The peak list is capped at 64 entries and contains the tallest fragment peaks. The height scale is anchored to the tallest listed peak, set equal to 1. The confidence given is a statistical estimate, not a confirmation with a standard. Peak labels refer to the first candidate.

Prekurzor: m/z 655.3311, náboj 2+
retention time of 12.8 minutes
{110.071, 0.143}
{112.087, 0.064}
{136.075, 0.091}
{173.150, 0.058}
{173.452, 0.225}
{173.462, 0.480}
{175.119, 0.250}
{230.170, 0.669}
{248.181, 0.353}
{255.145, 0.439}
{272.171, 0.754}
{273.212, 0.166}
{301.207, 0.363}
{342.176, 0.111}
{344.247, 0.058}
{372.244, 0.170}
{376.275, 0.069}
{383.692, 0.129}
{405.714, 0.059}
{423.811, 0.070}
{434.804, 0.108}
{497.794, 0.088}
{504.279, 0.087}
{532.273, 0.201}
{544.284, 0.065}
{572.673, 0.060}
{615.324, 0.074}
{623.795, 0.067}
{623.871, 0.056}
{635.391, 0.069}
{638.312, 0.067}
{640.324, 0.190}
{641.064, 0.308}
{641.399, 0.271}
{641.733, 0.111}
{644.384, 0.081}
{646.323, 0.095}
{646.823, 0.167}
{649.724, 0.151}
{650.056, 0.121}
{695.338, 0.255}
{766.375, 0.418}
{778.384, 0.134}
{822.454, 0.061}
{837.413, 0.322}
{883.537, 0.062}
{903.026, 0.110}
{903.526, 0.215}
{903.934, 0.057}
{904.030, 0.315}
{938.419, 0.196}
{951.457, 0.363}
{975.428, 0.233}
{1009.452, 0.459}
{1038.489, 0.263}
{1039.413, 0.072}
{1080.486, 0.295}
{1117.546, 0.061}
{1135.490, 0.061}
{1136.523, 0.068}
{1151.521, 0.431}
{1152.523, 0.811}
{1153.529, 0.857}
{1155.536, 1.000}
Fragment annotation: 175.119 = y1; 272.171 = y2; 544.284 = y5; 615.324 = y6; 778.384 = y7; 938.419 = y8; 1009.452 = y9; 301.207 = b1; 372.244 = b2; 532.273 = b3; 695.338 = b4; 766.375 = b5; 837.413 = b6; 951.457 = b7; 1038.489 = b8; 255.145 = y2-NH3; 342.176 = y3-NH3; 273.212 = a1; 344.247 = a2; 504.279 = a3; 646.323 = precursor-H2O^2+; 646.823 = precursor-NH3^2+; 112.087 = imm(R-NH3); 136.075 = imm(Y); 230.170 = intact tag
Peptide: (tmt)-AAC(cam)YAANSPR 99%
Modifications: a TMT 6/10/11-plex tag on the N-terminus and carbamidomethylation on C3; Chemical formula: C52[13C]4H89N16[15N]O17S; Precursor error: +2.2 ppm; Explained intensity: 44%; Source protein: Clathrin heavy chain linker domain-containing protein 1 (CLHC1, Q8NHS4); Location: 313-322; Taxon: Homo sapiens; Observed mass: 1308.648 Da

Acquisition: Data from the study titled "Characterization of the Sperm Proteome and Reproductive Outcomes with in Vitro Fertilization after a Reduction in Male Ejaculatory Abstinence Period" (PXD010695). The analysed material came from Homo sapiens. Digestion was done with trypsin. Instrument used: Orbitrap Fusion. Fragmentation used: HCD.